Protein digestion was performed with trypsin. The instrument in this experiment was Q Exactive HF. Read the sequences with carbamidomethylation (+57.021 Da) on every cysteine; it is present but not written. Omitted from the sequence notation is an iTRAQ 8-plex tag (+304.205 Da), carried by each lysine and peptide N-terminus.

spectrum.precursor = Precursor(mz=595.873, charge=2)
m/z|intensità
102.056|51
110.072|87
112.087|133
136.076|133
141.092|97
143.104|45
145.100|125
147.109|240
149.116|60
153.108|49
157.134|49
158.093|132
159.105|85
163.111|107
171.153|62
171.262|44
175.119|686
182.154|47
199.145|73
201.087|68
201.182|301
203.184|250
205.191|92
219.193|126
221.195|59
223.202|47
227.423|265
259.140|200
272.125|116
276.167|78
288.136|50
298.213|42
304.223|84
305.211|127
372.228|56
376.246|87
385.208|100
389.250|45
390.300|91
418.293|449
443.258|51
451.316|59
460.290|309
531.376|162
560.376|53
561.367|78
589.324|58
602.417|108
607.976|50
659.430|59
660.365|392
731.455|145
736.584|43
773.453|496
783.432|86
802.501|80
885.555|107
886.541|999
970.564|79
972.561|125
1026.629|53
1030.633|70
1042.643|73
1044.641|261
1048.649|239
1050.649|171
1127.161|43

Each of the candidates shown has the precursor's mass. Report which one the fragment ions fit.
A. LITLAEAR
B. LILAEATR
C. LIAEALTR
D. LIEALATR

Which one? C, LIAEALTR.

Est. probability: 0.99
Matched peaks: 102.056 imm(E); 112.087 imm(R-17); 158.093 y1-17; 175.119 y1; 259.140 y2-17; 272.125 AEA internal; 276.167 y2; 305.211 whole tag; 372.228 y3-17; 385.208 IAEA internal; 389.250 y3; 390.300 a1; 418.293 b1; 443.258 y4-17; 460.290 y4; 531.376 b2; 589.324 y5; 602.417 b3; 660.365 y6; 731.455 b4; 773.453 y7; 802.501 b5